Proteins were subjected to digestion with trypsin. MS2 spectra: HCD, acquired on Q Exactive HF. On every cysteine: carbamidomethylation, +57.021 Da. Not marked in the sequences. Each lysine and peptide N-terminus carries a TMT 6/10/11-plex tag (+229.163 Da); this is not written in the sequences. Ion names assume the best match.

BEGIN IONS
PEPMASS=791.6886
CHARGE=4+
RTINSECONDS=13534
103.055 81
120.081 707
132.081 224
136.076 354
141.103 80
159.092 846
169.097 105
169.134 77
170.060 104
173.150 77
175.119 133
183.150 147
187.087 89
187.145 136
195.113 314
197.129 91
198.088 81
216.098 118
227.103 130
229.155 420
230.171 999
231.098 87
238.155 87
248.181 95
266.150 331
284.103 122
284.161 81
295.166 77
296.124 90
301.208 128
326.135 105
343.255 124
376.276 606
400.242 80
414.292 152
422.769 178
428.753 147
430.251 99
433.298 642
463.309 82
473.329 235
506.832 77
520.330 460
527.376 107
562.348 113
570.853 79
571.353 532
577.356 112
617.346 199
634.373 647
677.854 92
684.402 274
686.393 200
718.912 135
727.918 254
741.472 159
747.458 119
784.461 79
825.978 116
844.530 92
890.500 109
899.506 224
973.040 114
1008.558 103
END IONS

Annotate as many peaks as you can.
376.28 is y(1), 433.30 is y(2), 520.33 is y(3), 634.37 is y(4), 747.46 is y(5), 301.21 is b(1), 430.25 is b(2), 844.53 is b(4), 422.77 is b(4) 2+, 571.35 is b(7) 2+, 684.40 is b(9) 2+, 727.92 is b(10) 2+, 784.46 is b(11) 2+, 899.51 is b(13) 2+, 973.04 is b(14) 2+, 1008.56 is b(15) 2+, 617.35 is y(4)-NH3, 562.35 is b(7)-H2O 2+, 718.91 is b(10)-H2O 2+, 825.98 is b(12)-H2O 2+, 890.50 is b(13)-H2O 2+, 169.13 is int. PV-CO, 197.13 is int. PV, 198.09 is int. NT-H2O, 216.10 is int. NT, 227.10 is int. PE, 231.10 is int. TE, 120.08 is imm. F, 159.09 is imm. W, 230.17 is whole tag

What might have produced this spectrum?
1) AEGKPVTPESITEFAWNTLNSGK	secure, 99%

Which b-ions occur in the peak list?
b1, b2, b4, b7, b9, b10, b11, b13, b14 and b15.

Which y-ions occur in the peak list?
y1, y2, y3, y4 and y5.

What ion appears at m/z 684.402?
The identity of the m/z 684.402 peak is b(9) 2+: the first 9 residues (AEGKPVTPE), charge 2+.

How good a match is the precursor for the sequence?
Against the calculated m/z of 791.6865, the error is +2.6 ppm.